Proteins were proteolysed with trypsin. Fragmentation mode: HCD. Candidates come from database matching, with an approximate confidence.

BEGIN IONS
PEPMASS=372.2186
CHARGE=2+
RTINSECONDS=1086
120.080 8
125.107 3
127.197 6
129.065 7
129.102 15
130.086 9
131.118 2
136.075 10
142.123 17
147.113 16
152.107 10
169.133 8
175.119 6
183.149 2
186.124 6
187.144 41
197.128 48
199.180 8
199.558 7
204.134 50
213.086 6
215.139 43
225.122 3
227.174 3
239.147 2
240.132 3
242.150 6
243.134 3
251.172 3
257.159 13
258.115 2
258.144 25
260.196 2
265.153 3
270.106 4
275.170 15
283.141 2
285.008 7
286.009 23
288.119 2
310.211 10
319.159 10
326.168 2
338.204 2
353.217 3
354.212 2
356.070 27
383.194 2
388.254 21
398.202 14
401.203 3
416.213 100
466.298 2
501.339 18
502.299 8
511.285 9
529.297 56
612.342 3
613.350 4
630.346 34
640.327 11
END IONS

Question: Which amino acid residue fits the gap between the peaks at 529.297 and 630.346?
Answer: The gap comes to 101.049. The residue that fits is threonine (T), residue mass 101.048.

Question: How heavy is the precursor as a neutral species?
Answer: (m/z − 1.00728) × 2 = 742.423 Da.

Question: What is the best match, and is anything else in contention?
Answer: LTLPDGK
Certainty: 0.99

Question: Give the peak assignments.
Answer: 129.102 (y1-H2O); 130.086 (y1-NH3); 147.113 (y1); 186.124 (y2-H2O); 187.144 (a2); 197.128 (b2-H2O); 204.134 (y2); 213.086 (internal PD); 215.139 (b2); 265.153 (y5++); 270.106 (internal PDG); 310.211 (b3-H2O); 319.159 (y3); 326.168 (internal LPD); 383.194 (internal LPDG); 398.202 (y4-H2O); 416.213 (y4); 511.285 (y5-H2O); 529.297 (y5); 630.346 (y6)

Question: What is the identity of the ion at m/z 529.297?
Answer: mz=529.297; ion=y5; description=the last 5 residues (LPDGK), charge 1+